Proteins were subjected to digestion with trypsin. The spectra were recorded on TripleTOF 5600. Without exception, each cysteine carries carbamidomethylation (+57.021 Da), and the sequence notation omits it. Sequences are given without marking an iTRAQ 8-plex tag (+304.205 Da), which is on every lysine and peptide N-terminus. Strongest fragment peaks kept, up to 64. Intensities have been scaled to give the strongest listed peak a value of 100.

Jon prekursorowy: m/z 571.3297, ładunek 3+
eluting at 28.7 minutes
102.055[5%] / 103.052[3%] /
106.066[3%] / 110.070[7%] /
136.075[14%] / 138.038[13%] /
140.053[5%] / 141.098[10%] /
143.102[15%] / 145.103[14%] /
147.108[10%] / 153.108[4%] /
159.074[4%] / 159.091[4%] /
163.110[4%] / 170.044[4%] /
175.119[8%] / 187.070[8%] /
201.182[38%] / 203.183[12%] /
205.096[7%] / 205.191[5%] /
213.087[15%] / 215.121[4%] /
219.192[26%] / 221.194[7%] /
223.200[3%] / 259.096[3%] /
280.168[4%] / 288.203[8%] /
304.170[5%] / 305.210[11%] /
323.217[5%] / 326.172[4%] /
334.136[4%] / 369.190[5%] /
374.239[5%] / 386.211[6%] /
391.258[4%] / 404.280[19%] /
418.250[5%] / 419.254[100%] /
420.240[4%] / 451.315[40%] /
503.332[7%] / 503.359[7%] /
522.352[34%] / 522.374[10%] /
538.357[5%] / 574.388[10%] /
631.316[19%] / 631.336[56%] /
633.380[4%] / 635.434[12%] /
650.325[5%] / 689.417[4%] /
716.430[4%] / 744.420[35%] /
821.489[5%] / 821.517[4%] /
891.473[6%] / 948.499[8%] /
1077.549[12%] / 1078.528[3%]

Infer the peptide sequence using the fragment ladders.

For precursor m/z 571.3297 and charge 3+: neutral mass 1710.967 Da.

y ions, from the C-terminus, starting at water plus a proton (19.018):
y1 451.315: +432.297 = K(+304.21)
y2 522.352: +71.037 = A
y3 635.434: +113.082 = L/I
y 821.517: +186.083 = a mass that would fit W, or A + D, or E + G, or S + V
Intact peptide (MH+) less the final y ion: 890.46 = residues not identified by this step

The b-ion series, read from the N-terminus, with a start of 1.007 (one proton):
b1 419.254: +418.247 = N with the terminal +304.21
b3 631.336: +212.082 = a mass that would fit D + P
b4 744.420: +113.084 = L/I
b5 891.473: +147.053 = F
b6 948.499: +57.026 = G
b7 1077.549: +129.050 = E
Remaining mass between the last b ion and MH+ - H2O: 616.41 = residues not identified by this step

That gives N[212.082]LFGELAK; these steps do not settle the rest. Leu and Ile weigh the same, so both are written L.

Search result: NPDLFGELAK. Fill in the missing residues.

212.082 = PD (calculated 212.080)
Whole peptide: calculated 1710.977 Da, measured 1710.967.

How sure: 0.99
Fragment assignments: 102.055 -> immonium E, 159.074 -> int GE-CO, 187.070 -> int GE, 205.096 -> int FG, 213.087 -> int PD, 305.210 -> cleaved tag, 326.172 -> int PDL, 334.136 -> int FGE, 391.258 -> a1, 419.254 -> b1, 451.315 -> y1, 522.352 -> y2, 631.336 -> b3, 635.434 -> y3, 744.420 -> b4, 821.517 -> y5, 891.473 -> b5, 948.499 -> b6, 1077.549 -> b7